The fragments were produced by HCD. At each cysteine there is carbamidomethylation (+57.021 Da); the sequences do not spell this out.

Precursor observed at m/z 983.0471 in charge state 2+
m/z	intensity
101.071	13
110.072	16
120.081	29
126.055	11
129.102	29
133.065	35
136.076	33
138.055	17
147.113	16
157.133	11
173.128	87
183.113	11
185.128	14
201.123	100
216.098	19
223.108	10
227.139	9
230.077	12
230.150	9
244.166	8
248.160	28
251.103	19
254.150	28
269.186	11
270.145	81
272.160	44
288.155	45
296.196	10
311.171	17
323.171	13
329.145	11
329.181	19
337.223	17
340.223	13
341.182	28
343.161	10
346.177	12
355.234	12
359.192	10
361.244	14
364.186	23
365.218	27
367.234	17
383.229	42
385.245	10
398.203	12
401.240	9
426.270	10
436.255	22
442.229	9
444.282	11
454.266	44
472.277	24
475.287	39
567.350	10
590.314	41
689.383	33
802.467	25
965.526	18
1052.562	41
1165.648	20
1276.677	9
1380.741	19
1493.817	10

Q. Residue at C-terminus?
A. Lysine [K].

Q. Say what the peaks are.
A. 201.123 is b2, 173.128 is a2, 270.145 is b3-H2O, 288.155 is b3, 272.160 is internal-SLA, 454.266 is b5-H2O, 383.229 is b4-H2O, 1052.562 is y9, 590.314 is y5, 475.287 is y4, 689.383 is y6, 136.076 is imm(Y), 129.102 is y1-H2O, 248.160 is y2, 254.150 is internal-SLA-H2O, 802.467 is y7, 472.277 is b5, 364.186 is internal-ISY, 1165.648 is y10, 216.098 is internal-SQ, 329.181 is internal-LSQ, 1380.741 is y12, 251.103 is internal-SY, 965.526 is y8, 311.171 is internal-LSQ-H2O, 147.113 is y1, 361.244 is y3, 185.128 is internal-LA, 101.071 is imm(Q), 230.077 is internal-DN, 346.177 is internal-ISY-H2O, 183.113 is b2-H2O, 157.133 is internal-LA-CO, 329.145 is internal-VDN, 444.282 is a5, 1493.817 is y13, 343.161 is internal-DNL, 567.350 is b6-H2O, 223.108 is internal-SY-CO, 385.245 is internal-LSLA, 1276.677 is y11-NH3, 401.240 is b4, 230.150 is y2-H2O, 442.229 is internal-LVDN

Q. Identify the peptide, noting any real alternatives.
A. SLSLALSQISYLVDNLTK
Match confidence: 0.99

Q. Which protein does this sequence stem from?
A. CCR4-NOT transcription complex subunit 1 (CNOT1, A5YKK6), residues 5 to 22.

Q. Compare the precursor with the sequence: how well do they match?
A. Calculation gives m/z 983.0488, hence an error of -1.7 ppm.

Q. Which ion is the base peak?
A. m/z 201.123 is due to b2, that is, the first 2 residues (SL), charge 1+.